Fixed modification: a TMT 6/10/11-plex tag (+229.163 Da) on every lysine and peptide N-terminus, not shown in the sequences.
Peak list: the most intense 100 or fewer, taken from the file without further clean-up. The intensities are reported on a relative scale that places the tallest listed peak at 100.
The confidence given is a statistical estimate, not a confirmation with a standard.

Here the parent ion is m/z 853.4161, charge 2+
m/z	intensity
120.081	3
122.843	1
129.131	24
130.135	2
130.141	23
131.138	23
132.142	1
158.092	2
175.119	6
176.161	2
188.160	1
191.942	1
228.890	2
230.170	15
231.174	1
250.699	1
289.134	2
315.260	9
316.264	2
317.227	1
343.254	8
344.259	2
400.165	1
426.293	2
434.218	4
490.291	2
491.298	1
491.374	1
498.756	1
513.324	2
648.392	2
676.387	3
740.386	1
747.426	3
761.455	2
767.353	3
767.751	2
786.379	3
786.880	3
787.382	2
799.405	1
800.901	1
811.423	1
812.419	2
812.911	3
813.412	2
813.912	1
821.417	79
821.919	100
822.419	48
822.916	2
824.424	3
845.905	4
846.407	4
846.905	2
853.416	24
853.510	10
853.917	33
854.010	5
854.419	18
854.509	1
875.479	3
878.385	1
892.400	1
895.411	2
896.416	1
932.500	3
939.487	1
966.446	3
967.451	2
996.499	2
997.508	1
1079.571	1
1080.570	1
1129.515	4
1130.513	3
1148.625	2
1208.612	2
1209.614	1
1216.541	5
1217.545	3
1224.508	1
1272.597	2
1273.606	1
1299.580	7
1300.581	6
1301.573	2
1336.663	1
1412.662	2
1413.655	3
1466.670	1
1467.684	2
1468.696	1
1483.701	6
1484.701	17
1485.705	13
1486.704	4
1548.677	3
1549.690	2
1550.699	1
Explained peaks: 175.12 = y1, 434.22 = y3, 767.35 = y6, 895.41 = y7, 966.45 = y8, 1129.52 = y9, 1216.54 = y10, 343.25 = b1, 490.29 = b2, 740.39 = b4, 811.42 = b5, 939.49 = b6, 996.50 = b7, 158.09 = y1-NH3, 289.13 = y2-NH3, 878.39 = y7-NH3, 1299.58 = y11-CH4SO, 426.29 = b2-CH4SO, 513.32 = b3-CH4SO, 676.39 = b4-CH4SO, 747.43 = b5-CH4SO, 875.48 = b6-CH4SO, 932.50 = b7-CH4SO, 1079.57 = b8-CH4SO, 1208.61 = b9-CH4SO, 315.26 = a1, 821.42 = prec-CH4SO++, 853.42 = prec++, 120.08 = F immonium, 230.17 = whole tag, 129.13 = tag reporter, 130.14 = tag reporter, 130.14 = tag reporter, 131.14 = tag reporter, 132.14 = tag reporter iso1, 231.17 = whole tag iso1, 316.26 = a1 iso1, 344.26 = b1 iso1, 821.92 = prec-CH4SO++ iso1, 822.42 = prec-CH4SO++ iso2, 822.92 = prec-CH4SO++ iso3, 853.92 = prec++ iso1, 854.42 = prec++ iso2, 896.42 = y7 iso1, 967.45 = y8 iso1, 997.51 = b7 iso1, 1080.57 = b8-CH4SO iso1, 1130.51 = y9 iso1, 1209.61 = b9-CH4SO iso1, 1217.55 = y10 iso1, 1300.58 = y11-CH4SO iso1, 1301.57 = y11-CH4SO iso2
Putative peptide: LM(+15.99)SYAQGFEQMR 99%
Modified residues: oxidation on M2
Molecular formula: C71[13C]4H117N18[15N]O22S2
Monoisotopic mass: 1704.8167 Da
Precursor error: +0.6 ppm
Order not shown by the fragments: F8-E9, Q10-M11

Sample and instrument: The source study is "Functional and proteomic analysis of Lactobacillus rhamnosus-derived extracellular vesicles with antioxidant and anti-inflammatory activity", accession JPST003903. The biological material was derived from Lacticaseibacillus rhamnosus. The sample: strain: BS-Pro-8 (KCTC 15876BP); material: bacterial vesicles (extracellular vesicles and cell-derived vesicles, pooled); method: TMT 6-plex, nano-LC C18, Orbitrap Exploris 480; tmt channels: extracellular vesicles and cell-derived vesicles. The peptides come from proteins digested with trypsin. The technique used to fragment the peptides was HCD.